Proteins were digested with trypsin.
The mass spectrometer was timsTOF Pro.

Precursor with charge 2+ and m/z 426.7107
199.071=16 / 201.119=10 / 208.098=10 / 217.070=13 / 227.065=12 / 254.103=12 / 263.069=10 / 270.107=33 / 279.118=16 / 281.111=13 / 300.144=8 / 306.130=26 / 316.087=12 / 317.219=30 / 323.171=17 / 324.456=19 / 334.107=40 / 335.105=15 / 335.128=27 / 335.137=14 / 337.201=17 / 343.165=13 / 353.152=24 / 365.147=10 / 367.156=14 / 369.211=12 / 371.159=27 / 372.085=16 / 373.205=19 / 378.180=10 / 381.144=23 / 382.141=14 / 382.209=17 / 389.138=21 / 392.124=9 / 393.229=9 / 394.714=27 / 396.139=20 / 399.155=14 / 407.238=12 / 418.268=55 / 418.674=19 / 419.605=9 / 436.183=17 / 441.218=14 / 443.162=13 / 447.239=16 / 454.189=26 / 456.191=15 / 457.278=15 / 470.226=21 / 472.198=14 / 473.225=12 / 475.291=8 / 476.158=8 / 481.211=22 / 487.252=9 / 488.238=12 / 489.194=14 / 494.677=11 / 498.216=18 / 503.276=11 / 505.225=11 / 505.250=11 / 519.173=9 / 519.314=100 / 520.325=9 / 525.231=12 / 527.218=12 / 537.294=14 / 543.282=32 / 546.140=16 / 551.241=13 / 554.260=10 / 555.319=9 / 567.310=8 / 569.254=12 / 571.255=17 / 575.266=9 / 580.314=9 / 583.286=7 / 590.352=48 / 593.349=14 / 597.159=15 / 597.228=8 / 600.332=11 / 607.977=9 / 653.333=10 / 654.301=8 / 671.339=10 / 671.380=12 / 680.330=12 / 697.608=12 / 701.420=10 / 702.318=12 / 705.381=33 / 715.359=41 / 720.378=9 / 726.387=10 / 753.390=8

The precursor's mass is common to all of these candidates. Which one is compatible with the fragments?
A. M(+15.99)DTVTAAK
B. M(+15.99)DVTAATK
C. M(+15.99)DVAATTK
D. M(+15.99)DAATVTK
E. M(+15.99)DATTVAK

Candidate E, M(+15.99)DATTVAK.

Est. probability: 99%
Matched peaks:
b2-CH4SO	199.071
b2	263.069
b3-CH4SO	270.107
y3	317.219
b3	334.107
b4-CH4SO	371.159
p-CH4SO++	394.714
y4	418.268
y5	519.314
y6	590.352
y7	705.381